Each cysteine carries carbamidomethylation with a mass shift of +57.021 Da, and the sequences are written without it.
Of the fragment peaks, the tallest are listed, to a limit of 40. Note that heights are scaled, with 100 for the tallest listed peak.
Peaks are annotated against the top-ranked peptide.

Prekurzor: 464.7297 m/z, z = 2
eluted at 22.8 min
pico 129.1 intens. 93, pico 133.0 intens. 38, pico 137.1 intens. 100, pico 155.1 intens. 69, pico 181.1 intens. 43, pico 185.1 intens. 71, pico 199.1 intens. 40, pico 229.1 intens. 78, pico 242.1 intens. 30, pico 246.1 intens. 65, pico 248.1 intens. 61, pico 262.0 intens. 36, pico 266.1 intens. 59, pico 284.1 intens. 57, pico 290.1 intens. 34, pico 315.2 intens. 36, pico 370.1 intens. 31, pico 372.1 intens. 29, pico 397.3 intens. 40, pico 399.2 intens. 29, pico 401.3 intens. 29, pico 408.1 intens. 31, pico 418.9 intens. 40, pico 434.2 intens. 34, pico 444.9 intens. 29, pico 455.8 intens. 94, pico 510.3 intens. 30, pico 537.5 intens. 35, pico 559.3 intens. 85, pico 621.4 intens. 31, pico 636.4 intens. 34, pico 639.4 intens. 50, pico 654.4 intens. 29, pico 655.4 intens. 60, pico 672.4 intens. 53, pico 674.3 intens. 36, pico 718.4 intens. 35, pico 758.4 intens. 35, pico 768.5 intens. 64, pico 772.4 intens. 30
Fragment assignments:
155.1 → y1
284.1 → y2
397.3 → y3
510.3 → y4
639.4 → y5
768.5 → y6
290.1 → b2
137.1 → y1-H2O
401.3 → b3-H2O
133.0 → a1
262.0 → a2
455.8 → p-H2O 2+
Candidate peptides: {"CEELLEK[Label:13C(6)15N(2)]": "80%", "CEEILHK": "20%"}
The evidence is split between these peptides.
Measured neutral mass: 927.445 Da

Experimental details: Species sampled: Homo sapiens. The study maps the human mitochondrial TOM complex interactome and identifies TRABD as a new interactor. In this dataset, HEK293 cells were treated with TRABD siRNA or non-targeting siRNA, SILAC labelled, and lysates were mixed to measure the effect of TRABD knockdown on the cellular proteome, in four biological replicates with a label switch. Sample details: strain: HEK293 Flp-In T-REx; material: whole cell lysate; medium: SILAC DMEM high glucose with 10% dialyzed FBS; time: 72 h after siRNA transfection; silac mix: TRABD siRNA versus non-targeting siRNA. The proteins had been digested by trypsin. Fragmentation by HCD; spectra measured on Orbitrap Ascend. The fragment scans are low resolution (about ±0.5 m/z).